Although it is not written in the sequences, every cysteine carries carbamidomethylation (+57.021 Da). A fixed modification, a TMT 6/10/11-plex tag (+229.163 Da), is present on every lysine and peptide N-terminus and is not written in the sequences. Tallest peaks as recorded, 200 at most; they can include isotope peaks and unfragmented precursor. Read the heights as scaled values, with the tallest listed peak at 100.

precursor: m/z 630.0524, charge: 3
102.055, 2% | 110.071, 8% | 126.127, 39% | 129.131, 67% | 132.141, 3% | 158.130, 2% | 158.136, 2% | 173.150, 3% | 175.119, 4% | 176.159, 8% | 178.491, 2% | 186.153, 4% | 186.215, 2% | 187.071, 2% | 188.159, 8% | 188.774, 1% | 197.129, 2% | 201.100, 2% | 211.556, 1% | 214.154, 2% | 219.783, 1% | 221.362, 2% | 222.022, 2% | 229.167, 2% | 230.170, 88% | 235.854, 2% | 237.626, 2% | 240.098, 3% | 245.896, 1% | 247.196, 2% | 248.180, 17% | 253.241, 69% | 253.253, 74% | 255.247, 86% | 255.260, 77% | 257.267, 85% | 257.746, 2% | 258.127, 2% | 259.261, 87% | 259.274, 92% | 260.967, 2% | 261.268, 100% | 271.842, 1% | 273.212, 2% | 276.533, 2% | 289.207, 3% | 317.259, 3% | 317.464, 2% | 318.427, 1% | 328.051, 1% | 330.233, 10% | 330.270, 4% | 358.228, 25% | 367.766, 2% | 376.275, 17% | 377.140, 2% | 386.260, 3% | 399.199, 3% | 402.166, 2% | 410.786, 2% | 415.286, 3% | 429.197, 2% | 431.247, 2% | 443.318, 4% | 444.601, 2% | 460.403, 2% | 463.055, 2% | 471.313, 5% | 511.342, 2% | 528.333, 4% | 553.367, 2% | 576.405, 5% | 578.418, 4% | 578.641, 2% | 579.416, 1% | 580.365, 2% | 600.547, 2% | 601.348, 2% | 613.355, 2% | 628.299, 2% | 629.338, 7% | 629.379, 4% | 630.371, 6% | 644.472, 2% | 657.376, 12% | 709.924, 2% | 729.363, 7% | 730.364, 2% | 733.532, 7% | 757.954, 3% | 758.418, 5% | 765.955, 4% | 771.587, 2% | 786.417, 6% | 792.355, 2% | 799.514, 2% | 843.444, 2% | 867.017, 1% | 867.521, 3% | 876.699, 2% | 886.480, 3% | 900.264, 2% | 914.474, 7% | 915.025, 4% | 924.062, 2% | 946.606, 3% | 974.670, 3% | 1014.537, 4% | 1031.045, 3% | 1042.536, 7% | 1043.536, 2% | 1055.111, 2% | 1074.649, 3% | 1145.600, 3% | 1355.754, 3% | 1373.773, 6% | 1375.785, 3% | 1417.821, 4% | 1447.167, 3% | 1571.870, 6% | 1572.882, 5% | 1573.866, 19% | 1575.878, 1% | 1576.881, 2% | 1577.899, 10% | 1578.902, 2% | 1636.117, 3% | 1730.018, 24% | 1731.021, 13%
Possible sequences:
#1 QLGEEQQLKK	0.90
Mods: only the fixed ones
Theoretical neutral mass: 1887.1398 Da
Precursor mass error: -2.3 ppm
Bonds covered: 9 of 9
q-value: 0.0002
From protein: Large ribosomal subunit protein uL29m (MGAL_10B008362, A0A8B6BKU1)
Peak annotations: 376.275 y1, 733.532 y2, 974.670 y4, 358.228 b1, 471.313 b2, 528.333 b3, 657.376 b4, 786.417 b5, 914.474 b6, 1042.536 b7, 330.233 a1, 443.318 a2, 629.379 a4, 758.418 a5, 886.480 a6, 1014.537 a7, 102.055 E immonium, 230.170 cleaved tag, 126.127 reporter, 129.131 reporter, 1043.536 b7 isotope

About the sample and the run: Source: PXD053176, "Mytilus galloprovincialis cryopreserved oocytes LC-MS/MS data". Sample from Mytilus galloprovincialis. Sample details: material: oocytes; multiplexed conditions: seawater control, DMSO 1.5 M, ethylene glycol 1.5 M, each cryoprotectant with flash freezing or monitored slow freezing; fraction: 5. Proteins were proteolysed with trypsin. Measurements were performed with LTQ Orbitrap Elite as the instrument.